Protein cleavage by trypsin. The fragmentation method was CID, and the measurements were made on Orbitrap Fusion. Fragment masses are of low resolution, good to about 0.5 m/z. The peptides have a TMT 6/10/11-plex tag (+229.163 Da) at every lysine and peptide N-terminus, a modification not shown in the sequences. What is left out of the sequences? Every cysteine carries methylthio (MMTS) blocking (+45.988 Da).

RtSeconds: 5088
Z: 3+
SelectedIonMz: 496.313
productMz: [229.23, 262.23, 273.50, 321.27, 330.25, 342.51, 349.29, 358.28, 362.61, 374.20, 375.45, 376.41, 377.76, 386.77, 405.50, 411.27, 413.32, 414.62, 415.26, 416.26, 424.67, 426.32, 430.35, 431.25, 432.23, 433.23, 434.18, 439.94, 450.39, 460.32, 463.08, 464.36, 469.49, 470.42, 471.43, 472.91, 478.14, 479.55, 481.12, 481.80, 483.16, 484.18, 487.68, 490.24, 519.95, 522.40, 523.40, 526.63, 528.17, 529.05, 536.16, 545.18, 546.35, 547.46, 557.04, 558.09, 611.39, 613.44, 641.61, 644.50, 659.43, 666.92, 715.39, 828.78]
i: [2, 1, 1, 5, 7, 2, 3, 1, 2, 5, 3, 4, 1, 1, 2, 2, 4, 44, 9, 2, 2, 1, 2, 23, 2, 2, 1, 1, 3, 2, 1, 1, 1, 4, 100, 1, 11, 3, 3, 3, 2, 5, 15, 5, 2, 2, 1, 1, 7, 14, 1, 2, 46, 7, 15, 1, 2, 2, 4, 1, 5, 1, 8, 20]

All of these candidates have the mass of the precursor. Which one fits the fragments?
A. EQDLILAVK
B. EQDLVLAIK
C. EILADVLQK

EQDLILAVK, labeled A.

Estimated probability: 90%
Peak assignments: y4^2 = 330.25, y1 = 376.41, b5^2 = 414.62, b6^2 = 471.43, y3 = 546.35, y4 = 659.43, b4 = 715.39